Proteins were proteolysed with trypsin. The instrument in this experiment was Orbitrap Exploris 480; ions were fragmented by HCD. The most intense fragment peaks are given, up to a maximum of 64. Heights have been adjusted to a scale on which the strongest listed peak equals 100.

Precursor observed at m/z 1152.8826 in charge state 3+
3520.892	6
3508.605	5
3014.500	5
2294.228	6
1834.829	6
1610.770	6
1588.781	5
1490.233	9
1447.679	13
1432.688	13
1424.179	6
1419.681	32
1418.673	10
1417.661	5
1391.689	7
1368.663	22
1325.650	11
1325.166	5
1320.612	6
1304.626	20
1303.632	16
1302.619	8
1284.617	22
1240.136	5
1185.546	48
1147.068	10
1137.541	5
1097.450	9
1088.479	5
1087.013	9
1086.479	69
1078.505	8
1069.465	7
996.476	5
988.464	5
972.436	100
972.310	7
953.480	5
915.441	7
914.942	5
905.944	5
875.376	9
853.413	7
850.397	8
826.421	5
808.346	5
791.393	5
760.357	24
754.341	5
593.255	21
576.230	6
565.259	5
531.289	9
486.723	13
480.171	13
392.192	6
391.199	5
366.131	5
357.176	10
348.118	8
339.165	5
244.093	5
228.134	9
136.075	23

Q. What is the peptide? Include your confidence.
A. DSYNLQSGDALRVPAGTTYYVVNPDNDENLR, 99%

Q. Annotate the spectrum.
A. y4 at 531.289, y6 at 760.357, y7 at 875.376, y8 at 972.436, y8^2 at 486.723, y9 at 1086.479, y10 at 1185.546, y11 at 1284.617, y12 at 1447.679, y20^2 at 1147.068, y25^2 at 1368.663, y26^2 at 1432.688, b3 at 366.131, b4 at 480.171, b5 at 593.255, b7 at 808.346, b12 at 1320.612, b13 at 1419.681, b20^2 at 1087.013, y26-NH3^2 at 1424.179, b3-H2O at 348.118, b5-NH3 at 576.230, b18-H2O^2 at 914.942, b18-NH3^2 at 915.441, b19-H2O^2 at 996.476, b20-NH3^2 at 1078.505, a5 at 565.259, a13 at 1391.689, internal-NL at 228.134, internal-EN at 244.093, internal-ENL-H2O at 339.165, internal-ENL at 357.176, internal-YNL at 391.199, Y immonium at 136.075